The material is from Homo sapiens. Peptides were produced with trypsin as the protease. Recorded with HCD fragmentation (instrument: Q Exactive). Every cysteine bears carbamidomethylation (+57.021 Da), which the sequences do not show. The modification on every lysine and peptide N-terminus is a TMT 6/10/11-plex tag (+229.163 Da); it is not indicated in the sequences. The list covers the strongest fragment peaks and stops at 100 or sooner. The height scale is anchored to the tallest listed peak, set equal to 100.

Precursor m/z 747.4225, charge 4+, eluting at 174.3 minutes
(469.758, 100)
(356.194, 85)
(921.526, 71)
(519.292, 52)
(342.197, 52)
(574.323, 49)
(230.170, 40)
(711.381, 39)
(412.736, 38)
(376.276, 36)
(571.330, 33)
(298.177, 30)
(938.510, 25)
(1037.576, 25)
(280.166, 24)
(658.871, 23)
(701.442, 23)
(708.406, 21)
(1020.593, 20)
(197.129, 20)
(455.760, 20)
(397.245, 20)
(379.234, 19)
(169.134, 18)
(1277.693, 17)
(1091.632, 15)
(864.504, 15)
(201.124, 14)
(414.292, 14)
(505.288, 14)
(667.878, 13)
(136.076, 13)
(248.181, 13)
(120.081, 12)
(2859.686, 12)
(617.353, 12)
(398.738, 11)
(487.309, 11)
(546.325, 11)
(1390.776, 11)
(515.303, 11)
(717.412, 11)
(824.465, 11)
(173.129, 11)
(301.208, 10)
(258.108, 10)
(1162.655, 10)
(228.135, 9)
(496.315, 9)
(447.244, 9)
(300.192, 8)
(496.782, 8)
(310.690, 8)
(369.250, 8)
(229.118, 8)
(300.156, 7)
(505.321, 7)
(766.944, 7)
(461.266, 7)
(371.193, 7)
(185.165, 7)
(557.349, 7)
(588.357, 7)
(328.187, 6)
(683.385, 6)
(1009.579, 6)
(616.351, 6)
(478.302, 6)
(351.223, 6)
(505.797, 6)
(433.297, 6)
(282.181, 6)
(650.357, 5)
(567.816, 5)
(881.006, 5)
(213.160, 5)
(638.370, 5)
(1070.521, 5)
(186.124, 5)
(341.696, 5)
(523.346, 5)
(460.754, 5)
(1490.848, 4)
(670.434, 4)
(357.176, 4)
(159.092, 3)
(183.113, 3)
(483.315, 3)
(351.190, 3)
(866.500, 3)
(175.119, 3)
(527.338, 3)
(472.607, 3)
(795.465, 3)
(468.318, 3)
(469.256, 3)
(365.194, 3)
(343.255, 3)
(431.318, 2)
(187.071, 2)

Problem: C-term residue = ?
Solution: Residue: lysine (K).

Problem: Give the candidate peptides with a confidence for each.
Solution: ALCHLNVPVTVVLDAAVGYIM[+15.9949]EK - probable, 90%

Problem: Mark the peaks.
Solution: 376.276 [y(1)], 505.321 [y(2)], 301.208 [b(1)], 414.292 [b(2)], 574.323 [b(3)], 711.381 [b(4)], 356.194 [b(4)^2], 824.465 [b(5)], 412.736 [b(5)^2], 938.510 [b(6)], 469.758 [b(6)^2], 1037.576 [b(7)], 519.292 [b(7)^2], 567.816 [b(8)^2], 617.353 [b(9)^2], 667.878 [b(10)^2], 717.412 [b(11)^2], 766.944 [b(12)^2], 881.006 [b(14)^2], 487.309 [y(2)-18], 588.357 [y(3)-64], 701.442 [y(4)-64], 864.504 [y(5)-64], 921.526 [y(6)-64], 1020.593 [y(7)-64], 1091.632 [y(8)-64], 1277.693 [y(10)-64], 1390.776 [y(11)-64], 460.754 [b(6)-18^2], 658.871 [b(10)-18^2], 708.406 [b(11)-18^2], 546.325 [a(3)], 683.385 [a(4)], 1009.579 [a(7)], 169.134 [int VP-28], 173.129 [int VT-28], 183.113 [int VT-18], 185.165 [int VL-28], 187.071 [int DA], 197.129 [int VP], 201.124 [int VT], 213.160 [int VL], 228.135 [int LN], 229.118 [int LD], 258.108 [int DAA], 280.166 [int PVT-18], 282.181 [int VTV-18], 298.177 [int PVT], 300.156 [int LDA], 300.192 [int VTV], 328.187 [int VLD], 357.176 [int DAAV], 365.194 [int HLN], 371.193 [int LDAA], 397.245 [int VPVT], 496.315 [int PVTVV], 136.076 [imm(Y)], 230.170 [tag ion]

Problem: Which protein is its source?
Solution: Translation initiation factor eIF2B subunit alpha (EIF2B1, Q14232), residues 167 to 189.

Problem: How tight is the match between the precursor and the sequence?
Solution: Expected m/z 747.4182; deviation +5.7 ppm.

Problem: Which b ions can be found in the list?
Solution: b1, b2, b3, b4, b5, b6, b7, b8, b9, b10, b11, b12 and b14.